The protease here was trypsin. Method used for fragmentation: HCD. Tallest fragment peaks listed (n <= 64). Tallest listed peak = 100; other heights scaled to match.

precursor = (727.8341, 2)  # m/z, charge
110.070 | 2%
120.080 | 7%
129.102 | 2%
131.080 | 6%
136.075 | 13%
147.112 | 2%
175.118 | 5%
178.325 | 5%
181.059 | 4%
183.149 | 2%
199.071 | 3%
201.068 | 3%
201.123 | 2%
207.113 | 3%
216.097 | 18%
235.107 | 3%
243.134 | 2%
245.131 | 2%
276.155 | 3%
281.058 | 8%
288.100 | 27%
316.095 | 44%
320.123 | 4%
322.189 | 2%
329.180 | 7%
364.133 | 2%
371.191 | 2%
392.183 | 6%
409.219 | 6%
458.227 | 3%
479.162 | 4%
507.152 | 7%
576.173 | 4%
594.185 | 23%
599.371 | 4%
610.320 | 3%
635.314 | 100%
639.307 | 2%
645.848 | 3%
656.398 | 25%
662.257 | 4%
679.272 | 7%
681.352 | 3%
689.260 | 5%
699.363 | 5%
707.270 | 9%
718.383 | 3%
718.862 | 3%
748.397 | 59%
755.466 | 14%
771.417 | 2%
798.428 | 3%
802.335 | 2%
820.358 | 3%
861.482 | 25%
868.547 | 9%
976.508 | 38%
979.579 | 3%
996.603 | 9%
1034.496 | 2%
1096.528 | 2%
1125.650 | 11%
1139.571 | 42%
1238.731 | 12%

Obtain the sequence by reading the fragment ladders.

Precursor m/z 727.8341, charge 2+, neutral mass 1453.654 Da.

y ions in order from the C-terminus, measured from water plus a proton (19.018):
y1 175.118: +156.100 = R
y2 322.189: +147.071 = F
y3 409.219: +87.030 = S
y5 635.314: +226.095 = a gap, perhaps E + P
y6 748.397: +113.083 = L/I
y7 861.482: +113.085 = L/I
y8 976.508: +115.026 = D
y9 1139.571: +163.063 = Y
Intact peptide (MH+) less the final y ion: 315.09 = a gap, perhaps C(+125.05) + S

Reading the b ions from the N-terminus, with a proton (1.007) as the start:
b2 316.095: +315.088 = a gap, perhaps C(+125.05) + S
b3 479.162: +163.067 = Y
b4 594.185: +115.023 = D
b5 707.270: +113.085 = L/I
b6 820.358: +113.088 = L/I

So far the sequence reads <315.088>YDLL<226.095>SFR, with masses in place of the unread parts. Each L may be isoleucine.

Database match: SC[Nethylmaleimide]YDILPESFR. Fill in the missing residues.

Gap 315.088 -> SC[Nethylmaleimide] (315.089)
Gap 226.095 -> PE (226.095)
Total: 1453.655 Da calculated, 1453.654 Da from the precursor.

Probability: 99%
Identified fragments:
635.314	y5
748.397	y6
316.095	b2
1139.571	y9
976.508	y8
288.100	a2
861.482	y7
594.185	b4
136.075	immonium Y
707.270	b5
507.152	int C[Nethylmaleimide]YD
120.080	immonium F
679.272	a5
392.183	int YDI
409.219	y3
175.118	y1
689.260	b5-18
479.162	b3
576.173	b4-18
820.358	b6
235.107	int SF
207.113	int SF-28
802.335	b6-18
322.189	y2